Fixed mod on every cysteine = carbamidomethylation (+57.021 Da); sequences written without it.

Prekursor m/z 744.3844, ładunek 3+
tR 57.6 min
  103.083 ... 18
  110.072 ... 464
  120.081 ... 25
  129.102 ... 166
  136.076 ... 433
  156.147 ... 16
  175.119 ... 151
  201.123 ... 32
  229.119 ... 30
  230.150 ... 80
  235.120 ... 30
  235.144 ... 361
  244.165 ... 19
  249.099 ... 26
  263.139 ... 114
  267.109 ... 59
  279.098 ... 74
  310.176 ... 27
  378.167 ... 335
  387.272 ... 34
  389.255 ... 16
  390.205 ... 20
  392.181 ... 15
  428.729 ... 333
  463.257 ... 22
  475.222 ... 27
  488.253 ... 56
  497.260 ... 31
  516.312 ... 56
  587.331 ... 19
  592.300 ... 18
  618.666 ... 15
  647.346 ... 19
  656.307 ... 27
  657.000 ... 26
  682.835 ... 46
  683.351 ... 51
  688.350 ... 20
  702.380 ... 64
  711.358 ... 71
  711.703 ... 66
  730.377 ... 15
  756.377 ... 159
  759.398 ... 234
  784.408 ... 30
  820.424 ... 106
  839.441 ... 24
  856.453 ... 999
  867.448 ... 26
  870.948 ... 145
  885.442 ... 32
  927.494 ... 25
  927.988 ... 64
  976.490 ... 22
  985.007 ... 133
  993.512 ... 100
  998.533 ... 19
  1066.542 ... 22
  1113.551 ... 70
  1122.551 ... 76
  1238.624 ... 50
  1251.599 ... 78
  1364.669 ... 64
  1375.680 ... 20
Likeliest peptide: VYDLTKFLEEHPGGEEVLR (secure)
Elemental formula: C101H155N25O32; Calculated monoisotopic mass: 2230.1270 Da; Mass error: +2.0 ppm; Matched intensity: 87%; Protein: Cytochrome b5 (CYB5A, P00167); Protein's organism: Homo sapiens; Neutral mass: 2230.131 Da
Interpreted peaks:
856.453 → y8
110.072 → imm. H
136.076 → imm. Y
235.144 → a2
378.167 → b3
428.729 → y8 2+
759.398 → y7
756.377 → y13 2+
175.119 → y1
870.948 → y15 2+
985.007 → y17 2+
263.139 → b2
820.424 → y14 2+
993.512 → y9
230.150 → int TK
1251.599 → y11
1122.551 → y10
279.098 → int YD
711.358 → y18 3+
702.380 → y6
1364.669 → y12
267.109 → int EH
516.312 → y4
488.253 → y9-H2O 2+
1238.624 → b10
682.835 → y12 2+
387.272 → y3
201.123 → int DL-CO
497.260 → y9 2+
229.119 → int DL
235.120 → int HP
249.099 → int EH-H2O
867.448 → b7
120.081 → imm. F
927.494 → y16 2+
976.490 → y9-NH3
1066.542 → y18 2+
1375.680 → b11
390.205 → int FLE
688.350 → b11 2+
592.300 → b5
389.255 → int KFL
392.181 → int YDL
618.666 → y16 3+

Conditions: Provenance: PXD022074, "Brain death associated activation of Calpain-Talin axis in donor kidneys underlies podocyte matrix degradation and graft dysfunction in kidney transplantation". Taxon: Homo sapiens. Sample details: run type: fraction series; material: kidney cortex biopsy, pooled; fraction: gel slice 22. The peptides come from proteins digested with trypsin. These spectra were measured on Q Exactive HF.